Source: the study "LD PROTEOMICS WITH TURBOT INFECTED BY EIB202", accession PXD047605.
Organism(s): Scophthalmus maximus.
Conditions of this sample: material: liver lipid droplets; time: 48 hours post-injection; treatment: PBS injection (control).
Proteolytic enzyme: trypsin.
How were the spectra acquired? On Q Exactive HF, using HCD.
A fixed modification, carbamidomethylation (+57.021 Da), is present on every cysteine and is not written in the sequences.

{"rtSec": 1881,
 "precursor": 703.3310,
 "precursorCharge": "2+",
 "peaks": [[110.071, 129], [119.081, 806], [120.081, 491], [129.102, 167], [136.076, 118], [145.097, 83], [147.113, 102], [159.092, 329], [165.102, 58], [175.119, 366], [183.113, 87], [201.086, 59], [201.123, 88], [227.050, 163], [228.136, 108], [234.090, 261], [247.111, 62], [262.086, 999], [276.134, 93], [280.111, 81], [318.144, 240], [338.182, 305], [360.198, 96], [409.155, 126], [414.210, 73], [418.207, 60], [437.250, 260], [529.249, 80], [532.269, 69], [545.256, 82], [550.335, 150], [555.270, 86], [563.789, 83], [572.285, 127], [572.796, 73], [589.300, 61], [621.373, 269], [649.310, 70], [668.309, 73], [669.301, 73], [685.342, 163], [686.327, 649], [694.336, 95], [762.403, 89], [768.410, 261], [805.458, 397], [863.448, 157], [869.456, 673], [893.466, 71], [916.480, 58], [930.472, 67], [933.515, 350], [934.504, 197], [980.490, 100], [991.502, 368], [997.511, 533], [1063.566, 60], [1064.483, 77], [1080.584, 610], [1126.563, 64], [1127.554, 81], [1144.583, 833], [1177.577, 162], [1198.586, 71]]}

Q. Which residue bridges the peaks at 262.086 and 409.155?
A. Gap: 147.069 | Match: phenylalanine (F) | Residue mass: 147.068

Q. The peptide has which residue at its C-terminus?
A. That is arginine (R).

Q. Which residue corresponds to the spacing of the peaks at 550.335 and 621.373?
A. Gap of 71.038 observed, consistent with residue mass 71.037 for alanine (A).

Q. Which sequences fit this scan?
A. TCFQTM[Oxidation]ALVYR (confident)

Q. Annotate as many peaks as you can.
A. immonium F = 120.08; immonium Y = 136.08; y1 = 175.12; a2 = 234.09; b2 = 262.09; internal FQ = 276.13; y2 = 338.18; b3 = 409.16; y3 = 437.25; y4 = 550.34; y9-H2O^2+ = 563.79; y9^2+ = 572.80; y5 = 621.37; y6 = 768.41; y7-CH4SO = 805.46; y7 = 869.46; y8-CH4SO = 933.52; y8-NH3 = 980.49; y8 = 997.51; y9-CH4SO = 1080.58; y9-H2O = 1126.56; y9-NH3 = 1127.55; y9 = 1144.58

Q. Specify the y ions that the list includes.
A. y1, y2, y3, y4, y5, y6, y7, y8 and y9.